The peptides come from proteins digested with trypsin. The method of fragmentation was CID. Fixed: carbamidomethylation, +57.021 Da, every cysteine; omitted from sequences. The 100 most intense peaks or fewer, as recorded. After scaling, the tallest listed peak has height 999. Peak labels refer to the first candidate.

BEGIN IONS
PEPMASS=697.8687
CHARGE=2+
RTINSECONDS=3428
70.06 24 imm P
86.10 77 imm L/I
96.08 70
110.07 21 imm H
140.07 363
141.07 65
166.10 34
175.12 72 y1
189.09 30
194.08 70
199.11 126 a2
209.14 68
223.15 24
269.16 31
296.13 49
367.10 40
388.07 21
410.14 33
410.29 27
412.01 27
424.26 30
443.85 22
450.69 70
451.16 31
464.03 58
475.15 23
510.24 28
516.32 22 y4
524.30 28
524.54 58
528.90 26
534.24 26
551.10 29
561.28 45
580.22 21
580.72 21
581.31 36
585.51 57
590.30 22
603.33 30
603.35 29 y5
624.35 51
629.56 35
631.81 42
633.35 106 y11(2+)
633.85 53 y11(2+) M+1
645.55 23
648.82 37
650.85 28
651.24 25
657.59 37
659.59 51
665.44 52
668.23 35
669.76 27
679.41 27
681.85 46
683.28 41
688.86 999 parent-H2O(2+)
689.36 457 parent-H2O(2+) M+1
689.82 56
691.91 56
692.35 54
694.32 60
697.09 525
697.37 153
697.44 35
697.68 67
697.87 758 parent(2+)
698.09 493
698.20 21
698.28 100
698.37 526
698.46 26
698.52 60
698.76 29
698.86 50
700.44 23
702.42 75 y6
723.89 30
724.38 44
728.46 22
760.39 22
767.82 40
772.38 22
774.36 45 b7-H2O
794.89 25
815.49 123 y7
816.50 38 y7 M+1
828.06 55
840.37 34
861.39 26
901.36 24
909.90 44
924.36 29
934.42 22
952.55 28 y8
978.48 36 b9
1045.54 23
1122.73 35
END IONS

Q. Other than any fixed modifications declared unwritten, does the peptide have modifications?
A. No, nothing to report.

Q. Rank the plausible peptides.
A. EPTDHLVSVLER
ID confidence: near certain, 99%
Alternatives: none found

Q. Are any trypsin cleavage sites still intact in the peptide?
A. Zero.

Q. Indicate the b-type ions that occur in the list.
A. b9.

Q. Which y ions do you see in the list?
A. y1, y4, y5, y6, y7, y8 and y11.